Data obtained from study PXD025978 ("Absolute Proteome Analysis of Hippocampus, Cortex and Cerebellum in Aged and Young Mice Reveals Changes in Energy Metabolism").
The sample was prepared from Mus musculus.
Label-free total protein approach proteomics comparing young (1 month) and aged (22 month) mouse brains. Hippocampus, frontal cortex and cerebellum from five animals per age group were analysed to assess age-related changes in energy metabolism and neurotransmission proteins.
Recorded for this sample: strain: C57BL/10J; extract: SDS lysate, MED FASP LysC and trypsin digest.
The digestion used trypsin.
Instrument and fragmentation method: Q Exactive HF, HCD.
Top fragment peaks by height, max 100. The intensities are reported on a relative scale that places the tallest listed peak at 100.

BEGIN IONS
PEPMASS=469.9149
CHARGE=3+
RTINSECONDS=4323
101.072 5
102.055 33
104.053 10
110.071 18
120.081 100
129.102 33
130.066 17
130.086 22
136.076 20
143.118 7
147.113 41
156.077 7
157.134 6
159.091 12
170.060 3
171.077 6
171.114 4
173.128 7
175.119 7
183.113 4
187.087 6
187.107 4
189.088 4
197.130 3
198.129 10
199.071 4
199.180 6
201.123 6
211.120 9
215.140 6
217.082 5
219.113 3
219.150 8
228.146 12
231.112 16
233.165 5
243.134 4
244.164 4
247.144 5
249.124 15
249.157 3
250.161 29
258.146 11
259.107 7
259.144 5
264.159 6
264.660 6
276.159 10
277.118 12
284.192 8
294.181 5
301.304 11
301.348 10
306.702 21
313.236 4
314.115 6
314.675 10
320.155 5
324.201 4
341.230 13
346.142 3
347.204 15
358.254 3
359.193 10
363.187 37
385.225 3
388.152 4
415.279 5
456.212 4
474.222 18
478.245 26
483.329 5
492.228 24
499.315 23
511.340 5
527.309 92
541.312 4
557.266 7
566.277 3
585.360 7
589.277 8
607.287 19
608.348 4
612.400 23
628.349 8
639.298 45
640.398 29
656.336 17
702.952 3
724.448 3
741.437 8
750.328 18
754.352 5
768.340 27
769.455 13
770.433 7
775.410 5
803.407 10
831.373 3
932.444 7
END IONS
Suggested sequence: ARLWIEFESEK (prob. 0.99)
Mods: none | Chemical formula: C65H98N16O19 | Monoisotopic mass: 1406.7194 Da | Precursor error: +2.5 ppm | Matched intensity: 58% | Bond coverage: 9 of 10 | Source protein: E3 ubiquitin-protein ligase NEDD4-like (Nedd4l, Q8CFI0) | Residues the ladder does not order: A1-R2
Fragment ions:
120.081: immonium F
527.309: b4+
639.298: y5+
147.113: y1+
363.187: y3+
129.102: y1-H2O+
102.055: immonium E
640.398: b5+
768.340: y6+
492.228: y4+
612.400: a5+
499.315: a4+
130.086: y1-NH3+
474.222: y4-H2O+
750.328: y6-H2O+
130.066: y2-NH3++
249.124: internal EF-CO
341.230: b3+
159.091: immonium W
228.146: b2+
277.118: internal EF
258.146: y2-H2O+
276.159: y2+
211.120: b2-NH3+
259.107: internal EF-H2O
264.159: b4++
215.140: internal IE-CO
320.155: y5++
217.082: internal ES
199.071: internal ES-H2O
243.134: internal IE
189.088: internal ES-CO
313.236: a3+
324.201: b3-NH3+
385.225: b6++
Probably mixed in: DGVREVFEMATR, 3+, precursor 470.57. Ions: y1+ 175.119, y3+ 347.204, y4+ 478.245, b5+ 557.266, y5+ 607.287, b6+ 656.336, y6+ 754.352, b7+ 803.407, b8+ 932.444